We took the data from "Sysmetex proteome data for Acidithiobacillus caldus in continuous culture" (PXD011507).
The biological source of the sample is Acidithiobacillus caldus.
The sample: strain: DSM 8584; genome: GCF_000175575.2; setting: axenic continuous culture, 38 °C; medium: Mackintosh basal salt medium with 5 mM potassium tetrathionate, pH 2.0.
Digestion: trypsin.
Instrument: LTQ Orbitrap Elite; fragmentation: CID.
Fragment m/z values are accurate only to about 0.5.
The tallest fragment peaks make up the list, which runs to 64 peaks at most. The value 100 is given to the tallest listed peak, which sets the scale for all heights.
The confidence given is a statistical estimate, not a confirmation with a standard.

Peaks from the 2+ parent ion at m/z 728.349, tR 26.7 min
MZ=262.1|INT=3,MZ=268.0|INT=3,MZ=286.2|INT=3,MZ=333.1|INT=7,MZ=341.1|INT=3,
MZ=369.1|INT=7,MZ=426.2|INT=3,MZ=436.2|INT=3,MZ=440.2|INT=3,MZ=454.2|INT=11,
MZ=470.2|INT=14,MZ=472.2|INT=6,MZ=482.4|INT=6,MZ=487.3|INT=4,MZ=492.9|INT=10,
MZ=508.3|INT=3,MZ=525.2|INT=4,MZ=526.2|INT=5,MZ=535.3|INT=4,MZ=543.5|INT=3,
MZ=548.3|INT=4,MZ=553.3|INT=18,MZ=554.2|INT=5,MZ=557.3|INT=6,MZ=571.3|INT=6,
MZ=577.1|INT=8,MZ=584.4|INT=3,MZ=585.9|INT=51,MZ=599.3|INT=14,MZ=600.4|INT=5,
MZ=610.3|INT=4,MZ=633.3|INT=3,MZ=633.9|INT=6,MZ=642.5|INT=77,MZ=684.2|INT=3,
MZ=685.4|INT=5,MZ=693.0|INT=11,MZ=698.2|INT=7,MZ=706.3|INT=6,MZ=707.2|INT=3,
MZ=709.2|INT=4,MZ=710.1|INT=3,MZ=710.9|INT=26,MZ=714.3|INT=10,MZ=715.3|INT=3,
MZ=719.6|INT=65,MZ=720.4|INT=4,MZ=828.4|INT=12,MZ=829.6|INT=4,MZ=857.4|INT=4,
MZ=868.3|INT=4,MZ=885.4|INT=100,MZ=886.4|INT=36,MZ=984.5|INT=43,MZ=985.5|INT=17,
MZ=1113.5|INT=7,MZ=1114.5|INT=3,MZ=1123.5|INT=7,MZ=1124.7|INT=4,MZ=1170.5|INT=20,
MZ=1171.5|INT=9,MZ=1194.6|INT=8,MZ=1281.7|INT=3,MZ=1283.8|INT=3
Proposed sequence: ATIGEVGNDEHASR
How sure: near certain, 99%
PTMs: none
Molecular formula: C58H94N20O24
Monoisotopic mass: 1454.6750 Da
Bonds covered: 13 of 13
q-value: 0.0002
Protein: Large ribosomal subunit protein uL2 (rplB, A0A1E7YR22)
Location: 190-203
Precursor neutral mass: 1454.683 Da
Order not fixed by the main ion series: none
Peak identities: {"262.1": "y2+", "333.1": "y3+", "470.2": "y4+", "599.3": "y5+", "714.3": "y6+", "828.4": "y7+", "885.4": "y8+", "984.5": "y9+", "492.9": "y9++", "1113.5": "y10+", "557.3": "y10++", "1170.5": "y11+", "585.9": "y11++", "642.5": "y12++", "693.0": "y13++", "286.2": "b3+", "472.2": "b5+", "571.3": "b6+", "857.4": "b9+", "1123.5": "b11+", "1194.6": "b12+", "1281.7": "b13+", "868.3": "y8-NH3+", "454.2": "b5-H2O+", "553.3": "b6-H2O+", "610.3": "b7-H2O+", "719.6": "p-H2O++", "554.2": "b6-H2O+ iso1", "715.3": "y6+ iso1", "829.6": "y7+ iso1", "886.4": "y8+ iso1", "985.5": "y9+ iso1", "1114.5": "y10+ iso1", "1124.7": "b11+ iso1", "1171.5": "y11+ iso1"}